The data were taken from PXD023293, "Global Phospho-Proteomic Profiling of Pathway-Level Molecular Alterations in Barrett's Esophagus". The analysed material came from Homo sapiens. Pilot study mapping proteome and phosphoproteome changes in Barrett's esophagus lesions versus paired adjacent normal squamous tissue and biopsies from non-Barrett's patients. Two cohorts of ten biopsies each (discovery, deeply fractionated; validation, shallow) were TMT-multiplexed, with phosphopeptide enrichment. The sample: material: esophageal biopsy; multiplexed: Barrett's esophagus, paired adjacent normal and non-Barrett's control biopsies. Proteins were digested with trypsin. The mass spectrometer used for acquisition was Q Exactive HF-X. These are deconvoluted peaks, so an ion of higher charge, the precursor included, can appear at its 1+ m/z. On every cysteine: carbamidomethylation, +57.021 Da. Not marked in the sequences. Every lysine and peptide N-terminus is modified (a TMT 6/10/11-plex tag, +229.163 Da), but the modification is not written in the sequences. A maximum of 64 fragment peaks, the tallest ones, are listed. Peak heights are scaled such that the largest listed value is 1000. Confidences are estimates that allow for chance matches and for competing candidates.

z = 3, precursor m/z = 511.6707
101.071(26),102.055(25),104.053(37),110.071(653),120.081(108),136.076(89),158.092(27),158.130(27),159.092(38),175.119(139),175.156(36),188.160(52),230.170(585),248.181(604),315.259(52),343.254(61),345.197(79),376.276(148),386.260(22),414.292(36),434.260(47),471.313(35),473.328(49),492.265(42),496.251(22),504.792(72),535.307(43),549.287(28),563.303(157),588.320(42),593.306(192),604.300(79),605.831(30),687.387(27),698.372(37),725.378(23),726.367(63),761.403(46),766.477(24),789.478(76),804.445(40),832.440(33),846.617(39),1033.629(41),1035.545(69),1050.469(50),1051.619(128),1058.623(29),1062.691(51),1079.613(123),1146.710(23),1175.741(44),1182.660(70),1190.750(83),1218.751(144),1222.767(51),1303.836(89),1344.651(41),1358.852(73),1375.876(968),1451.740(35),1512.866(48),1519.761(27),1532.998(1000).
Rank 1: LQESLKK
Certainty: probable
Molecular formula: C61[13C]12H128N13[15N]3O18
Calculated mass: 1531.9906 Da
Mass error: -0.2 ppm
Matched intensity: 29%
Observed mass: 1531.990 Da
Order not shown by the fragments: E3-S4, L5-K6
Matched peaks: 101.071 (immonium Q), 102.055 (immonium E), 230.170 (whole tag), 315.259 (a1+), 343.254 (b1+), 376.276 (y1+), 471.313 (b2+), 687.387 (b4+), 846.617 (y3+), 1062.691 (y5+), 1190.750 (y6+), 1532.998 (precursor+)